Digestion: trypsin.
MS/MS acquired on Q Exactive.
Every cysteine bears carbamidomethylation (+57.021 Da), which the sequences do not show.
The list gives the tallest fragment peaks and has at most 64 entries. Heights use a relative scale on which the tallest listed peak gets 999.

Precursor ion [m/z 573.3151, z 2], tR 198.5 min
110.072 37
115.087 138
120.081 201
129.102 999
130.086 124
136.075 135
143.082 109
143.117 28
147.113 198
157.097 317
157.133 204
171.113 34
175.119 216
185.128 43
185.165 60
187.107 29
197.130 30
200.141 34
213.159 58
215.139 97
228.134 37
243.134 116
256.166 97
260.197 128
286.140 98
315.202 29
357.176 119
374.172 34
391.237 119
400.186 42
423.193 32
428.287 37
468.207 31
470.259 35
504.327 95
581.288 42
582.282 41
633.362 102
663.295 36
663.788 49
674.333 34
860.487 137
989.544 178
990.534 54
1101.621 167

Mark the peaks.
| m/z | ion |
|---|---|
| 147.11 | y1 +K |
| 260.20 | y2 +L |
| 391.24 | y3 +M |
| 504.33 | y4 +L |
| 633.36 | y5 +E |
| 860.49 | y7 +NL |
| 989.54 | y8 +E |
| 157.10 | b1 +[Carbamyl]-I |
| 286.14 | b2 +E |
| 400.19 | b3 +N |
| 130.09 | y1-NH3 |
| 129.10 | a1 |
| 200.14 | internal NL-CO |
| 215.14 | internal LE-CO |
| 228.13 | internal NL |
| 243.13 | internal LE |
| 357.18 | internal ENL |
| 374.17 | internal ELM |
| 470.26 | internal NLEL |

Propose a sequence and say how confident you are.
[Carbamyl]-IENLELMLK - strong, 85%

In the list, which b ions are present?
b1, b2 and b3.

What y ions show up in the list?
y1, y2, y3, y4, y5, y7 and y8.

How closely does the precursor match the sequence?
Compared with the calculated m/z (573.3154), the error amounts to -0.5 ppm.